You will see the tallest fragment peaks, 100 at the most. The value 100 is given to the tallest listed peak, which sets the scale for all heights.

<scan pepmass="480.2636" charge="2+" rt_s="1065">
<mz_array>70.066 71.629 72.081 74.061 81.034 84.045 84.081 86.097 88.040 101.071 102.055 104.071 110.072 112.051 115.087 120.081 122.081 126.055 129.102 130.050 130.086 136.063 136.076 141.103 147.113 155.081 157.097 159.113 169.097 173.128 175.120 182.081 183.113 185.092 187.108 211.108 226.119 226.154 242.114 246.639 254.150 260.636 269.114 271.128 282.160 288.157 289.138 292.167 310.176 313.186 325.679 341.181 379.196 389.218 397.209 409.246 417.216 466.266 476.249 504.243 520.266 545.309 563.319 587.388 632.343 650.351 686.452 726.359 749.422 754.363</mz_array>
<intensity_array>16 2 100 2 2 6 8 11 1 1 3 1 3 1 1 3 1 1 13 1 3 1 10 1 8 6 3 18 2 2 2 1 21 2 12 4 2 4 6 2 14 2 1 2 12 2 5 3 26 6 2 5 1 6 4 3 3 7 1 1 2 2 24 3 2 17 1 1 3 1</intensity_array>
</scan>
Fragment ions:
ion	m/z
y1 +K	147.113
y3 +VY	409.246
y4 +G	466.266
y5 +P	563.319
y5++	282.160
y6++ +S	325.679
y7 +V	749.422
b2 +(-17.03)-QV	211.108
b3 +V	310.176
b4 +S	397.209
b7 +PGV	650.351
y1-H2O	129.102
y1-NH3	130.086
b3-H2O	292.167
b4-H2O	379.196
b5-H2O	476.249
b7-H2O	632.343
a1	84.045
a2	183.113
int. PG	155.081
int. GV	157.097
int. VS-CO	159.113
int. VS-H2O	169.097
int. SP	185.092
int. VS	187.108
int. SPG	242.114
int. PGV	254.150
int. VSPG	341.181
int. PGVY	417.216
Imm-P	70.066
Imm-V	72.081
Imm-K-NH3	84.081
Imm-Q	101.071
Imm-Y	136.076
Plausible peptides:
- (-17.03)-QVVSPGVYK (prob. 99%)
Precursor error: +0.3 ppm | Explained intensity: 82% | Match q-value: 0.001 | Neutral mass: 958.513 Da | Residues the ladder does not order: Q1-V2

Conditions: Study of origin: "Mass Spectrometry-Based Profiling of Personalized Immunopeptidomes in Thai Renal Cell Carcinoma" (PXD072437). The sample material stems from Homo sapiens. Conditions of this sample: material: kidney tumour tissue; clinical group: renal cell carcinoma; extract: HLA class I immunopeptides (W6/32 immunoprecipitation); fraction: 1. Protease digestion: not performed. Instrument = Q Exactive HF.